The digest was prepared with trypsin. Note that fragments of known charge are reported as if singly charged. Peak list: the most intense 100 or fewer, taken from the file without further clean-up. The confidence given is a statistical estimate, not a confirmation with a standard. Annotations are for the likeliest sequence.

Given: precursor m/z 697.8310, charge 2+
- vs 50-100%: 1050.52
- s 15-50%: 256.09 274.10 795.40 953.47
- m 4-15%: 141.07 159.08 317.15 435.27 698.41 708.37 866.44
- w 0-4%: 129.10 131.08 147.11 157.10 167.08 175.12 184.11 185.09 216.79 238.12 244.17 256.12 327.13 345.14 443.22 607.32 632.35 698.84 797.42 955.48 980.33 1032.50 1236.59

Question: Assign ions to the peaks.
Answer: 175.12 = y1, 435.27 = y3, 607.32 = y5, 708.37 = y6, 795.40 = y7, 866.44 = y8, 953.47 = y9, 1050.52 = y10, 1236.59 = y12, 159.08 = b2, 274.10 = b3, 345.14 = b4, 1032.50 = y10-H2O, 141.07 = b2-H2O, 256.09 = b3-H2O, 327.13 = b4-H2O, 131.08 = a2, 317.15 = a4, 157.10 = internal PS-CO, 167.08 = internal PS-H2O, 185.09 = internal PS

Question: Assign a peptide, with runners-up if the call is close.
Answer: GTDAPSASTGDLFR
Confidence: 99%
Alternative assignments: none close

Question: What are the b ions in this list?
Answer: b2, b3 and b4.

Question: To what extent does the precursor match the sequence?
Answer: The calculated m/z is 697.8310, so the error is +0.1 ppm.

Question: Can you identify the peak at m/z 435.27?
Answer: The identity of the m/z 435.27 peak is y3: the last 3 residues (LFR), charge 1+.

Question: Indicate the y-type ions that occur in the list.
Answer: y1, y3, y5, y6, y7, y8, y9, y10 and y12.